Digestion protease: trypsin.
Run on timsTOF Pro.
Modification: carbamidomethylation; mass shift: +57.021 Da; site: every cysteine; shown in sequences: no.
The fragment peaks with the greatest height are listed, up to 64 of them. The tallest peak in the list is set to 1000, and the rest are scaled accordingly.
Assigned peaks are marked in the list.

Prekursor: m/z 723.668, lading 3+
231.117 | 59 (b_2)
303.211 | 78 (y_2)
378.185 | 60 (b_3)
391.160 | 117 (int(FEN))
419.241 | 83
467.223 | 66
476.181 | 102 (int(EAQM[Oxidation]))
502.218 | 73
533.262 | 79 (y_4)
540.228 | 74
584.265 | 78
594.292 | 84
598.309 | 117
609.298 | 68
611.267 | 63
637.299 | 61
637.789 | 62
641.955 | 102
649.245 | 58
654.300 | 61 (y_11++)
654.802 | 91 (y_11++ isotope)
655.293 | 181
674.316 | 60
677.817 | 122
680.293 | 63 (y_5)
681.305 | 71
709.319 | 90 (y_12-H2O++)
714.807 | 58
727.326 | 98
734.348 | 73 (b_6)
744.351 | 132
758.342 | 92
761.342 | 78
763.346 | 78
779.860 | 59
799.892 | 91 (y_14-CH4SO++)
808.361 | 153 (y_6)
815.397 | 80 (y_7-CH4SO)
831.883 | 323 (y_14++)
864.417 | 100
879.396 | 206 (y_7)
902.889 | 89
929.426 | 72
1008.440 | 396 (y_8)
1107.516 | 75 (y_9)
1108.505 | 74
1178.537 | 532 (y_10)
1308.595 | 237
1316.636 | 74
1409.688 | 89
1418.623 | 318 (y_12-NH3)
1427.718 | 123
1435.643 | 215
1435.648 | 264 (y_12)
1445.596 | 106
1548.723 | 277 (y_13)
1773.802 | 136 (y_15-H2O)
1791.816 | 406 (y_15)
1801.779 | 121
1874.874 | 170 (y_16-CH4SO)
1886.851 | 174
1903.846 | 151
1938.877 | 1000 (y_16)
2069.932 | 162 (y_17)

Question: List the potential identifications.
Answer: VMFENLQEAVEAQM[Oxidation]DDKR (confidence 99%)

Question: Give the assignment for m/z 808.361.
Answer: The ion y_6 accounts for m/z 808.361: the last 6 residues (QMDDKR), charge 1+.

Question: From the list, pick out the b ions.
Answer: b2, b3 and b6.

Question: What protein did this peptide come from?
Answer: Carboxypeptidase B (cpb1, A0A6P6JB61, Carassius auratus), residues 90 to 107.

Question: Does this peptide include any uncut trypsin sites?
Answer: No cut occurred after K17, so the count is 1.